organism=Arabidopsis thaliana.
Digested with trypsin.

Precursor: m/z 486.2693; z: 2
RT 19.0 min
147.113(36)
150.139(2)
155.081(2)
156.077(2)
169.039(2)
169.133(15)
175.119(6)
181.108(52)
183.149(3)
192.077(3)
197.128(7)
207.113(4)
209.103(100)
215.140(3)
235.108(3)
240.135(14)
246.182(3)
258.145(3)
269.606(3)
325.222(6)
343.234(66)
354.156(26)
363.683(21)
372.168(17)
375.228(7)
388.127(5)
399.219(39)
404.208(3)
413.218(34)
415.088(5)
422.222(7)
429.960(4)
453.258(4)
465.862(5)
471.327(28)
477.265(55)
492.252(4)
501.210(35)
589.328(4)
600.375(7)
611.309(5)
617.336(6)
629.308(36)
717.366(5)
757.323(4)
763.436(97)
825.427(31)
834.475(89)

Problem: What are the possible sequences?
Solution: HAYEKPVK
Match probability: 99%

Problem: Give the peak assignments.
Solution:
y1	147.113
y2	246.182
y3	343.234
y4	471.327
y5	600.375
y6	763.436
y7	834.475
b2	209.103
b3	372.168
b4	501.210
b5	629.308
b6++	363.683
b7	825.427
b7++	413.218
y3-H2O	325.222
b3-H2O	354.156
b7-H2O++	404.208
a2	181.108
parent-H2O++	477.265
PV-CO internal	169.133
PV internal	197.128
AY-CO internal	207.113
AY internal	235.108
EK-H2O internal	240.135
EK internal	258.145

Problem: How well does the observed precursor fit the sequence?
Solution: With a calculated m/z of 486.2691, the error comes to +0.4 ppm.

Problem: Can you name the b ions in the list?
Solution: b2, b3, b4, b5, b6 and b7.